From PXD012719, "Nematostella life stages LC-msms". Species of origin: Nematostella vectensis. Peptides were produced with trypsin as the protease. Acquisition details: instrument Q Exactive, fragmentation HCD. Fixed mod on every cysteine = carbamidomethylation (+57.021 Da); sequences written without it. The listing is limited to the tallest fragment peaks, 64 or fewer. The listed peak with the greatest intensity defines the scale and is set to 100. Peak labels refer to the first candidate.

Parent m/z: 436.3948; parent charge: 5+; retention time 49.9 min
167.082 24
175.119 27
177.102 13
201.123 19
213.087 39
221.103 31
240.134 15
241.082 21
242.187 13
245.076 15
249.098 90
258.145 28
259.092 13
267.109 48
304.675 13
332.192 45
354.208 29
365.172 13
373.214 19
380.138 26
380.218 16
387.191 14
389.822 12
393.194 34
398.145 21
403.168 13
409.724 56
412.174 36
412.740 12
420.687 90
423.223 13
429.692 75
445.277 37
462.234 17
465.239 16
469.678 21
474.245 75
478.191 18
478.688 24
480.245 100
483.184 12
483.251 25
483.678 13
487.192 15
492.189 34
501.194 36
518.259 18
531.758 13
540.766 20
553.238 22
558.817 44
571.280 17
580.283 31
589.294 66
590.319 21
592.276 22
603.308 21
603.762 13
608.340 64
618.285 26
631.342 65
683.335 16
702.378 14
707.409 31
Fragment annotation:
- y4+, 480.245
- b2-H2O+, 249.098
- y8-H2O++, 474.245
- y10++, 589.294
- y5+, 608.340
- y7-H2O++, 409.724
- b2+, 267.109
- internal-PD, 213.087
- b8++, 501.194
- b7-H2O++, 412.174
- b8-H2O++, 492.189
- y10+++, 393.194
- y6+, 707.409
- y10-H2O++, 580.283
- y6++, 354.208
- y2-H2O+, 258.145
- b3-H2O+, 380.138
- y8++, 483.251
- b3+, 398.145
- internal-EE-H2O, 241.082
- y9++, 540.766
- y4-H2O+, 462.234
- internal-DE, 245.076
- y5++, 304.675
- y9-H2O++, 531.758
- internal-EE, 259.092
- y3+, 423.223
Call: EHMKEEGCPDEEVKGFEK
How sure: 99%
PTMs: only the fixed ones; Monoisotopic mass: 2176.9405 Da; Precursor error: -1.3 ppm; Bond coverage: 9 of 17; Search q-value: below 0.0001; From protein: TCTP domain-containing protein (NEMVEDRAFT_v1g132059, A7SUA9); Protein positions: 62-79; Protein's organism: Nematostella vectensis; Neutral mass: 2176.938 Da